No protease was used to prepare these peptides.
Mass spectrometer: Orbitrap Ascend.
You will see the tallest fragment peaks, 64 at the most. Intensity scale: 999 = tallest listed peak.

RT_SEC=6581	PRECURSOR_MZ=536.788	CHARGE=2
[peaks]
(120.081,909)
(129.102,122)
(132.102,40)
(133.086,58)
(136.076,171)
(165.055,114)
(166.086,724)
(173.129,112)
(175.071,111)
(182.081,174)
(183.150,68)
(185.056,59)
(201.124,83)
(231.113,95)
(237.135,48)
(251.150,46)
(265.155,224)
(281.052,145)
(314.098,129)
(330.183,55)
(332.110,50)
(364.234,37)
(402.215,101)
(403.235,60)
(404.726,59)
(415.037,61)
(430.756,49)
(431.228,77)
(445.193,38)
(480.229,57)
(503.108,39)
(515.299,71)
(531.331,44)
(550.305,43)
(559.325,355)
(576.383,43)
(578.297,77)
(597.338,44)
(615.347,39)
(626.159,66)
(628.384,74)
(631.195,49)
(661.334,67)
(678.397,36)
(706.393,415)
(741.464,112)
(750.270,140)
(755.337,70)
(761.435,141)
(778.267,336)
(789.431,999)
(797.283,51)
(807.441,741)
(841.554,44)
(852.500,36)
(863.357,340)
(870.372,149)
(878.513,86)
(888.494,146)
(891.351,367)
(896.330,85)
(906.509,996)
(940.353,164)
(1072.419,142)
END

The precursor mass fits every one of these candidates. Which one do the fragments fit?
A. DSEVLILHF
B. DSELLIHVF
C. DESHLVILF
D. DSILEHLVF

Answer B: DSELLIHVF.

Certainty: 99%
Identified fragments: 120.081: Imm-F, 166.086: y1, 265.155: y2, 314.098: b3-H2O, 741.464: y6, 175.071: a2, 402.215: y3, 628.384: y5, 515.299: y4, 185.056: b2-H2O, 332.110: b3, 445.193: b4, 364.234: int(LIH), 852.500: y7-H2O
Looks chimeric with: KYGPIFTVF, 2+, precursor 536.30. Ions: 559.325: b5, 706.393: b6, 807.441: b7, 906.509: b8